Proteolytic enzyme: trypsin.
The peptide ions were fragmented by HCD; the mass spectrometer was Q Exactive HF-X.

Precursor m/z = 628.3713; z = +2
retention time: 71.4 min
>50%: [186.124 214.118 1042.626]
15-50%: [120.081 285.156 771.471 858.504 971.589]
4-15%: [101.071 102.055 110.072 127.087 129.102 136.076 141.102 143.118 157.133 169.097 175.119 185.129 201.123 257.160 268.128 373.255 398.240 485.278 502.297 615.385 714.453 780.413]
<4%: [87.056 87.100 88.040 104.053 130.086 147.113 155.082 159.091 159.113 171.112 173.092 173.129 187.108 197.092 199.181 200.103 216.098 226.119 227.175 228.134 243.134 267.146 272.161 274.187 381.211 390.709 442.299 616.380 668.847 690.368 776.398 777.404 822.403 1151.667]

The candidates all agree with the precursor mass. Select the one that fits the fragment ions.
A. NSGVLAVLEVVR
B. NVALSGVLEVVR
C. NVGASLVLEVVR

The answer is B.

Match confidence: almost certain
Matched peaks: 87.056 (a1), 102.055 (imm. E), 143.118 (internal VA-CO), 157.133 (internal AL-CO), 171.112 (internal VA), 173.129 (internal LS-CO), 175.119 (y1), 185.129 (internal AL), 186.124 (a2), 197.092 (b2-NH3), 201.123 (internal LS), 214.118 (b2), 243.134 (internal LE), 257.160 (a3), 267.146 (b3-H2O), 268.128 (b3-NH3), 272.161 (internal ALS), 274.187 (y2), 285.156 (b3), 373.255 (y3), 381.211 (b4-NH3), 398.240 (b4), 502.297 (y4), 615.385 (y5), 714.453 (y6), 771.471 (y7), 858.504 (y8), 971.589 (y9), 1042.626 (y10)